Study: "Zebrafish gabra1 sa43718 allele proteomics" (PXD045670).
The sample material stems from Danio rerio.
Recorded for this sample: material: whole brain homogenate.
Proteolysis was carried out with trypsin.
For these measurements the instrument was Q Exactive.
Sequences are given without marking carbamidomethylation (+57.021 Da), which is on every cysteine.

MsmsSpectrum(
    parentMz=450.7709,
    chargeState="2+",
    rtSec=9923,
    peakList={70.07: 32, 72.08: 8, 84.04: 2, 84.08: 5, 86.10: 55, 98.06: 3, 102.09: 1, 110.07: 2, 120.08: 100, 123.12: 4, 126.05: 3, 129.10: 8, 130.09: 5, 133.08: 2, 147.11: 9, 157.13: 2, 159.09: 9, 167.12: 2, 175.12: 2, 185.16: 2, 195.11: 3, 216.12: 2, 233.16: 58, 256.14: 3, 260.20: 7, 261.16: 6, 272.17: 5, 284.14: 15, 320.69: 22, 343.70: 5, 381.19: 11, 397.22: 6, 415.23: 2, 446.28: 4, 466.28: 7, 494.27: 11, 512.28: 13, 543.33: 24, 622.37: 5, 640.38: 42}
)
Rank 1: LFPPWIK
Estimated probability: 0.50
Other candidates: FLPPWLK 0.25
Different peptides fit this precursor.
Peak annotations for the first candidate:
| m/z | ion |
|---|---|
| 120.08 | F immonium |
| 233.16 | a2 |
| 86.10 | L/I immonium |
| 640.38 | y5 |
| 70.07 | P immonium |
| 543.33 | y4 |
| 320.69 | y5^2 |
| 284.14 | internal PW |
| 381.19 | internal PPW |
| 494.27 | internal PPWI |
| 159.09 | W immonium |
| 147.11 | y1 |
| 129.10 | y1-H2O |
| 260.20 | y2 |
| 397.22 | internal PWI |
| 261.16 | b2 |
| 84.08 | K-NH3 immonium |
| 130.09 | y1-NH3 |
| 272.17 | y4^2 |
| 446.28 | y3 |
| 256.14 | internal PW-CO |
| 195.11 | internal PP |
| 167.12 | internal PP-CO |